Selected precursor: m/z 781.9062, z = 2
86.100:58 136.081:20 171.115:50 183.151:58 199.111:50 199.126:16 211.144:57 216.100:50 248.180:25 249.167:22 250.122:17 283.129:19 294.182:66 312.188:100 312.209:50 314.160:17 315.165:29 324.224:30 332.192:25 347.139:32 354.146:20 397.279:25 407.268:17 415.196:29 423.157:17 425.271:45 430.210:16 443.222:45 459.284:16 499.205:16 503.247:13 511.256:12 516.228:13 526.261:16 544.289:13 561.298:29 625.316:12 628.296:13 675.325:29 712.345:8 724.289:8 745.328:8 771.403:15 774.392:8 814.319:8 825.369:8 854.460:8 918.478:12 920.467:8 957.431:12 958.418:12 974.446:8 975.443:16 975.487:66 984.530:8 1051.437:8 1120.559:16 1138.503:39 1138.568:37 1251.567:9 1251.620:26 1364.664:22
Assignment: TPLLYGGSVNTQNAK
Assignment confidence: 0.99
Modifications: none; Formula: C68H111N19O23; Calculated monoisotopic mass: 1561.8100 Da; Mass error: -7.8 ppm; Cleavages seen: 7 of 14; Protein match: Triosephosphate isomerase (tpiA, P56076); Taxon: Helicobacter pylori
Peaks accounted for: a2 at 171.115, b2 at 199.111, int. PL at 211.144, b3-H2O at 294.182, b3 at 312.188, y3-NH3 at 315.165, y3 at 332.192, a4 at 397.279, b4-H2O at 407.268, b4 at 425.271, y4-NH3 at 443.222, y5 at 561.298, b8-H2O at 771.403, y9 at 918.478, y10 at 975.487, b10-H2O at 984.530, y11-H2O at 1120.559, y11 at 1138.568, y12 at 1251.620

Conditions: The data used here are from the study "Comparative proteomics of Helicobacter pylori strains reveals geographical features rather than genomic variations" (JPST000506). The study profiles the whole proteomes of 7 Helicobacter pylori strains by LC-MS/MS. It searches the data against a non-redundant tryptic peptide database built from 52 sequenced H. pylori genomes, so that strains without a sequenced genome can also be analysed. Strains are clustered by proteome profile and compared with genome-based clustering, and phosphorylation sites are identified. Sample details: organism: Helicobacter pylori. The digestion used trypsin.